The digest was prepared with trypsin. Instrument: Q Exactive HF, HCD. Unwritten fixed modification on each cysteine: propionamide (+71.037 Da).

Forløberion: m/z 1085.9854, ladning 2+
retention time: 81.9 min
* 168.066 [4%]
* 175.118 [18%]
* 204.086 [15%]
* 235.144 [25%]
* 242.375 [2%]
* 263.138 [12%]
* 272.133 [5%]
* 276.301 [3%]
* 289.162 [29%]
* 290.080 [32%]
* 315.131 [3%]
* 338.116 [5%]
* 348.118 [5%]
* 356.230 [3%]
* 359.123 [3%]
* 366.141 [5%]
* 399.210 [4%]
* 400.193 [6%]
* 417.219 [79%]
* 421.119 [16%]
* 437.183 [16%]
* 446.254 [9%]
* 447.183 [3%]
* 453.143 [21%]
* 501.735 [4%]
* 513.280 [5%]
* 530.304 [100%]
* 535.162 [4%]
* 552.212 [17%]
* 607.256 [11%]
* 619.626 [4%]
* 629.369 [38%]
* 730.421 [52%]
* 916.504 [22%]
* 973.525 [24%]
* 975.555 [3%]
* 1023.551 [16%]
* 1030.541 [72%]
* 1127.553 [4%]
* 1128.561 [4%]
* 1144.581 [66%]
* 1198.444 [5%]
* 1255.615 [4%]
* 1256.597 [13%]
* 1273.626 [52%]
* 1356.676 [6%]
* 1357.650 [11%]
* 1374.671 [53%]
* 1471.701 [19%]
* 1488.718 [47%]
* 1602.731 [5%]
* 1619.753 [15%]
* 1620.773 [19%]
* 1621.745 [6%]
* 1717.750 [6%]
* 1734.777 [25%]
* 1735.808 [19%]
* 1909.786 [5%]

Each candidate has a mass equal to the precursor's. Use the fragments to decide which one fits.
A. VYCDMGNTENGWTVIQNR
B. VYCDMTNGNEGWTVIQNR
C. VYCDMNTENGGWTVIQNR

C

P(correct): 0.99
Ion assignments:
175.118 → y1
235.144 → a2
263.138 → b2
272.133 → y2-NH3
289.162 → y2
290.080 → int. CD
338.116 → int. YC
399.210 → y3-H2O
400.193 → y3-NH3
417.219 → y3
421.119 → int. CDM
437.183 → b3
453.143 → int. YCD
513.280 → y4-NH3
530.304 → y4
535.162 → int. CDMN
552.212 → b4
629.369 → y5
730.421 → y6
916.504 → y7
973.525 → y8
1030.541 → y9
1127.553 → y10-NH3
1128.561 → y10-NH3 isotope
1144.581 → y10
1198.444 → b10
1255.615 → y11-H2O
1256.597 → y11-NH3
1273.626 → y11
1356.676 → y12-H2O
1357.650 → y12-NH3
1374.671 → y12
1471.701 → y13-NH3
1488.718 → y13
1602.731 → y14-NH3
1619.753 → y14
1717.750 → y15-NH3
1734.777 → y15